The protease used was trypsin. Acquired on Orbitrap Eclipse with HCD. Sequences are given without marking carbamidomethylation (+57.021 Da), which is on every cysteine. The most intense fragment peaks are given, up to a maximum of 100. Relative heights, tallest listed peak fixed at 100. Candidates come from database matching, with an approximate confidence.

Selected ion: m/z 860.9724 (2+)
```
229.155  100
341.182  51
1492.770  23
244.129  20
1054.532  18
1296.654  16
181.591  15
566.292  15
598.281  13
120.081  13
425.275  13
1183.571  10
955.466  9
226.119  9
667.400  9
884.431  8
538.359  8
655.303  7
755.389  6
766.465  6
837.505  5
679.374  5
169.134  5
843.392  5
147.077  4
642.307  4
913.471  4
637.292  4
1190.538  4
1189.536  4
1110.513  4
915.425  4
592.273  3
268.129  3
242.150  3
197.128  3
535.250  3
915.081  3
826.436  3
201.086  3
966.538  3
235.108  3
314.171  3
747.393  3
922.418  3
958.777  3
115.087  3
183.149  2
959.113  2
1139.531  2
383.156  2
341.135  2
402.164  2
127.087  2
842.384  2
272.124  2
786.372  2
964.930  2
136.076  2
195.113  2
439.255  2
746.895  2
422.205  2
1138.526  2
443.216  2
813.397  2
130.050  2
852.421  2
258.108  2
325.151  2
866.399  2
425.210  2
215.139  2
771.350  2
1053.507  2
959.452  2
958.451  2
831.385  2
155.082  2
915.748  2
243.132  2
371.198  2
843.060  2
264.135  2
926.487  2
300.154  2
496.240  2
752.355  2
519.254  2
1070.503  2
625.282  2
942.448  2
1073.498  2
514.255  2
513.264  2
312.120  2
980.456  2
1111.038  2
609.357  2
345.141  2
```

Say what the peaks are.
229.155 [y2+]; 425.275 [y4+]; 538.359 [y5+]; 667.400 [y6+]; 766.465 [y7+]; 837.505 [y8+]; 966.538 [y9+]; 242.150 [b2+]; 371.198 [b3+]; 513.264 [b5+]; 642.307 [b6+]; 755.389 [b7+]; 884.431 [b8+]; 955.466 [b9+]; 1054.532 [b10+]; 1183.571 [b11+]; 1296.654 [b12+]; 1492.770 [b14+]; 425.210 [b4-NH3+]; 496.240 [b5-NH3+]; 625.282 [b6-NH3+]; 169.134 [int PV-CO]; 197.128 [int PV]; 201.086 [int EA]; 215.139 [int EL-CO]; 243.132 [int EL]; 258.108 [int QE]; 272.124 [int EAA]; 300.154 [int EAV]; 314.171 [int AEL]; 439.255 [int VELP]

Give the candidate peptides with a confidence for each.
LQEAAELEAVELPVPI
How sure: 0.99

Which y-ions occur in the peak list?
y2, y4, y5, y6, y7, y8 and y9.

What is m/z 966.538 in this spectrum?
Peak at m/z 966.538, assigned y9+: the last 9 residues (EAVELPVPI), charge 1+.

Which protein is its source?
Band 3 anion transport protein (SLC4A1, P02730), residues 247 to 262.